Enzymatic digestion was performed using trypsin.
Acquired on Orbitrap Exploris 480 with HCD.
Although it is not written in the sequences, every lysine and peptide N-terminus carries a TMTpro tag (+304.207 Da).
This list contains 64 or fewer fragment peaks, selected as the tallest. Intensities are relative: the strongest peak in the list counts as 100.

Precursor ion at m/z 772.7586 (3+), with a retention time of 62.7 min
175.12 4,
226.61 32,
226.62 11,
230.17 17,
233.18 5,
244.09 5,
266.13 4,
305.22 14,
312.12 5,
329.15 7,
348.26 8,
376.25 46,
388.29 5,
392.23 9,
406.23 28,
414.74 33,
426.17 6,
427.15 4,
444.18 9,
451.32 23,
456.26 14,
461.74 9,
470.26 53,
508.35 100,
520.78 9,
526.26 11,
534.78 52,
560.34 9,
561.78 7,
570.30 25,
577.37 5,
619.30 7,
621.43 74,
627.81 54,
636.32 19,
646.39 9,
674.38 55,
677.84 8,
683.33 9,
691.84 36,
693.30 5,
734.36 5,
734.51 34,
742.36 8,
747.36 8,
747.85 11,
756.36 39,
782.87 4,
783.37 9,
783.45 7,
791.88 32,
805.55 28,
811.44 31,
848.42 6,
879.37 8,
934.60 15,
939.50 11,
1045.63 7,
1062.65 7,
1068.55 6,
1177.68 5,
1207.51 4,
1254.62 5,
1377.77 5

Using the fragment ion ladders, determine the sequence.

The precursor at m/z 772.7586 with charge 3+ has a neutral mass of 2315.254 Da.

y series, read from the C-terminus, beginning at water plus a proton (19.018):
y1 451.32: +432.30 = K(+304.21)
y2 508.35: +57.03 = G
y3 621.43: +113.08 = L/I
y4 734.51: +113.08 = L/I
y5 805.55: +71.04 = A
y6 934.60: +129.05 = E
y7 1062.65: +128.05 = Q
y8 1177.68: +115.03 = D
y10 1377.77: +200.09 = possibly A + E (order not shown)
From the final y ion to the full peptide (MH+): 938.49 = an unread stretch

b series (read from the N-terminus; start 1.007, a proton):
b1 376.25: +375.24 = A with the terminal +304.21
b3 560.34: +184.09 = possibly P + S (order not shown)
b4 674.38: +114.04 = N
b5 811.44: +137.06 = H
b6 939.50: +128.06 = Q
b7 1068.55: +129.05 = E
b(n) 1254.62: +186.07 = possibly W, or A + D, or E + G (order not shown)

Given the precursor mass, the b ion at 1068.55 and the y ion at 1177.68 break bonds that are 71.04 apart: A

These singly charged ions give only part of the sequence: A<184.09>NHQEADQEALLGK. L = Leu or Ile.

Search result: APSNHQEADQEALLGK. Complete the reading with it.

Gap 184.09 -> PS (184.085)
Its calculated mass is 2315.237 Da, and the precursor gives 2315.254.

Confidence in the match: 99%
Identified fragments:
m/z 508.35: y(2)
m/z 621.43: y(3)
m/z 674.38: b(4)
m/z 627.81: b(9)^2
m/z 470.26: b(6)^2
m/z 534.78: b(7)^2
m/z 376.25: b(1)
m/z 756.36: b(11)^2
m/z 691.84: b(10)^2
m/z 734.51: y(4)
m/z 791.88: b(12)^2
m/z 811.44: b(5)
m/z 805.55: y(5)
m/z 406.23: b(5)^2
m/z 570.30: b(8)^2
m/z 451.32: y(1)
m/z 934.60: y(6)
m/z 305.22: whole tag
m/z 939.50: b(6)
m/z 747.85: b(11)-NH3^2
m/z 526.26: b(7)-NH3^2
m/z 560.34: b(3)
m/z 461.74: b(6)-NH3^2
m/z 783.37: b(12)-NH3^2
m/z 683.33: b(10)-NH3^2
m/z 444.18: int QEAD
m/z 646.39: a(4)
m/z 747.36: b(11)-H2O^2
m/z 348.26: a(1)
m/z 561.78: b(8)-NH3^2
m/z 1045.63: y(7)-NH3
m/z 329.15: int QEA
m/z 783.45: a(5)
m/z 619.30: b(9)-NH3^2
m/z 1062.65: y(7)
m/z 848.42: b(13)^2
m/z 1068.55: b(7)
m/z 1177.68: y(8)
m/z 693.30: int PSNHQE
m/z 1254.62: b(9)
m/z 244.09: int DQ
m/z 1377.77: y(10)
m/z 782.87: b(12)-H2O^2
m/z 266.13: int HQ